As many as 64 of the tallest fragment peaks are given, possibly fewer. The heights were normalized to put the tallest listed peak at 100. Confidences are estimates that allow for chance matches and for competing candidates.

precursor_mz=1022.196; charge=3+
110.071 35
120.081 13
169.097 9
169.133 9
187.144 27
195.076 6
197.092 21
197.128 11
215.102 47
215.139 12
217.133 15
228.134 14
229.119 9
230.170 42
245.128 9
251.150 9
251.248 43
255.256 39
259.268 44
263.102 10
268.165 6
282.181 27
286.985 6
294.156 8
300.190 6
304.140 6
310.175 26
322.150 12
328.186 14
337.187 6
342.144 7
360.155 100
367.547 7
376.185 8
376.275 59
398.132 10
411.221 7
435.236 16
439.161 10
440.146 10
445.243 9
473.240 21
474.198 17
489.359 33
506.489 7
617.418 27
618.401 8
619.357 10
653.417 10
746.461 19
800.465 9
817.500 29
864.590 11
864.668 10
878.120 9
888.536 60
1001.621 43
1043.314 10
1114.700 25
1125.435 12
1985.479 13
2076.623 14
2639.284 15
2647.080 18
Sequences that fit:
1) (ac)-ATINPFDLLGDDAEDPSHLIAAEQLK(tmt) | highly likely, 90%
Mods: acetylation on the N-terminus and a TMT 6/10/11-plex tag on K26
Formula: C133[13C]4H215N32[15N]O46
Explained intensity: 58%
Protein match: Hyaluronan/mRNA-binding protein domain-containing protein (KIW84_046335, A0A9D5AT22)
Location: 2-27
Protein's organism: Pisum sativum
Neutral mass: 3063.566 Da
Assigned peaks: internal-PFD 360.155, y6 888.536, y1 376.275, b2 215.102, y7 1001.621, intact tag 230.170, imm. H 110.071, y2 489.359, y5 817.500, y3 617.418, b3-H2O 310.175, y8 1114.700, internal-PFDL 473.240, b2-H2O 197.092, y4 746.461, internal-NPFD 474.198, internal-PSHL 435.236, b3 328.186, imm. F 120.081, internal-PSH 322.150, internal-PSHLIA 619.357, y5-NH3 800.465, internal-FDL 376.185, internal-PSH-H2O 304.140, a3 300.190

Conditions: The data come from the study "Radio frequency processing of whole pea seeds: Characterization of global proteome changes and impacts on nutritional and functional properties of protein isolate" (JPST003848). This sample is of Lathyrus oleraceus subsp. oleraceus origin. Sample details: material: seed protein isolate. Protein digestion was performed with trypsin. The mass spectrometer used for acquisition was Q Exactive.